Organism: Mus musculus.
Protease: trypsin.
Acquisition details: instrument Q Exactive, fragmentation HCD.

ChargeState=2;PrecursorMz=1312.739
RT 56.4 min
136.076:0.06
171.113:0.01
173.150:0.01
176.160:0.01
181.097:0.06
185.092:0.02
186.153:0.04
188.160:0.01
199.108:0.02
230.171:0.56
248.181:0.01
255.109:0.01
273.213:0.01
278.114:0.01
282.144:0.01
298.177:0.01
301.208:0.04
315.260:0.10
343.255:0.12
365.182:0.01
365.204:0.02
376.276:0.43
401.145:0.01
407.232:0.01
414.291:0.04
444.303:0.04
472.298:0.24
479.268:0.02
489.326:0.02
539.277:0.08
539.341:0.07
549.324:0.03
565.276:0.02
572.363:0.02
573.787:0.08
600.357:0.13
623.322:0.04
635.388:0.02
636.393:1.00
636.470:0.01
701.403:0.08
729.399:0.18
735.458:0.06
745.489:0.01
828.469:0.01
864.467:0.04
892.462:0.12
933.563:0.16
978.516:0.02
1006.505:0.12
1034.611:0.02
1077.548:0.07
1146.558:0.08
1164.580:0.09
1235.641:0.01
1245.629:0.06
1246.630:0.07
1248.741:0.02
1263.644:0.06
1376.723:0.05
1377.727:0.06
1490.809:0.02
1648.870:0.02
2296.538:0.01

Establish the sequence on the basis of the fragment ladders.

The precursor at m/z 1312.739 with charge 2+ has a neutral mass of 2623.463 Da.

y-ion series, C-terminus onward, starting at 19.018 (water plus a proton):
y1 376.276: +357.258 = K(+229.16)
y2 539.341: +163.065 = Y
y3 636.393: +97.052 = P
y4 735.458: +99.065 = V
y6 933.563: +198.105 = a gap that could be P + T
y7 1034.611: +101.048 = T
y9 1248.741: +214.130 = a gap that could be L/I + T
Difference between MH+ and the last y ion: 1375.73 = residues left unassigned

Start at 1.007 (a proton) and follow the b series from the N-terminus:
b1 343.255: +342.248 = L/I with the terminal +229.16
b2 472.298: +129.043 = E
b3 600.357: +128.059 = Q
b4 729.399: +129.042 = E
b5 892.462: +163.063 = Y
b6 1006.505: +114.043 = N
b7 1077.548: +71.043 = A
b8 1164.580: +87.032 = S
b9 1263.644: +99.064 = V
b10 1376.723: +113.079 = L/I

From these steps alone: [TMT6plex]-LEQEYNASVL<214.130>T<198.105>VPYK[TMT6plex]. I and L are not distinguished.

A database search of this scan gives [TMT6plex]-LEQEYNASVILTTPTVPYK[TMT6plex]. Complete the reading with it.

214.130: LT, 214.132 by calculation
198.105: PT, 198.100 by calculation
Its calculated mass is 2623.451 Da, and the precursor gives 2623.463.

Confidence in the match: 0.99
Fragment annotation:
- y1, 376.276
- y2, 539.341
- y3, 636.393
- y4, 735.458
- y6, 933.563
- y7, 1034.611
- y9, 1248.741
- b1, 343.255
- b2, 472.298
- b3, 600.357
- b4, 729.399
- b5, 892.462
- b6, 1006.505
- b7, 1077.548
- b8, 1164.580
- b9, 1263.644
- b10, 1376.723
- b8-18, 1146.558
- b9-18, 1245.629
- a1, 315.260
- a2, 444.303
- a3, 572.363
- a4, 701.403
- a5, 864.467
- a6, 978.516
- a9, 1235.641
- int. TP-28, 171.113
- int. TP-18, 181.097
- int. TP, 199.108
- int. YN, 278.114
- int. PTV, 298.177
- immonium Y, 136.076
- whole tag, 230.171
- b9-18 M+1, 1246.630
- b10 M+1, 1377.727